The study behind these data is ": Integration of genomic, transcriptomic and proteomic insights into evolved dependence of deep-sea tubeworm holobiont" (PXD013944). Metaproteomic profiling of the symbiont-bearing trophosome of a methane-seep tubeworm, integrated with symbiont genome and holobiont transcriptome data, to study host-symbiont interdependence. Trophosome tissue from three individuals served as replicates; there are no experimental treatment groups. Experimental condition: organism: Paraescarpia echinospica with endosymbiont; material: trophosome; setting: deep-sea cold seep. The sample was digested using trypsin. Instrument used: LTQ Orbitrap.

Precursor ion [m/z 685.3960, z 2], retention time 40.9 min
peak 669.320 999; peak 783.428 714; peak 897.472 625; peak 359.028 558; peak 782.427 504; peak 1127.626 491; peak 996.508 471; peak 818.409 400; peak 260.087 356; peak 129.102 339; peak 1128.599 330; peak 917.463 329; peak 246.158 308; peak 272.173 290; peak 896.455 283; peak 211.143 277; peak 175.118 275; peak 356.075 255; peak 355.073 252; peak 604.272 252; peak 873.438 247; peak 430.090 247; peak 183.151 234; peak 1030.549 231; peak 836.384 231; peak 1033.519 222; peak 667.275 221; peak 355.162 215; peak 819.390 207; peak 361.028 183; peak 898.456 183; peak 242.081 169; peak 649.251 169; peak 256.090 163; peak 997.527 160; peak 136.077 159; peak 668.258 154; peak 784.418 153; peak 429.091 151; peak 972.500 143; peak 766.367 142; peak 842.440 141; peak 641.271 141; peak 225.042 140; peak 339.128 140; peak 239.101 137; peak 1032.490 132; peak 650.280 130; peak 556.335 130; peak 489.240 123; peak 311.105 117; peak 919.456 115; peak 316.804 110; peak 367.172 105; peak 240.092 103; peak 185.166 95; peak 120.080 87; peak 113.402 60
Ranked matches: {"KLPLVTIDGADAR at M+1": "99%"}
Elemental formula: C60H105N17O19 | Calculated mass: 1367.7773 Da | Intensity explained: 17% | Bond coverage: 8 of 12 | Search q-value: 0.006 | Neutral mass: 1368.777 Da (M+1 peak)
Assigned peaks: y1 (175.12), y2 (246.16), y5 (489.24), y6 (604.27), y8 (818.41), y9 (917.46), y10 (1030.55), y11 (1127.63)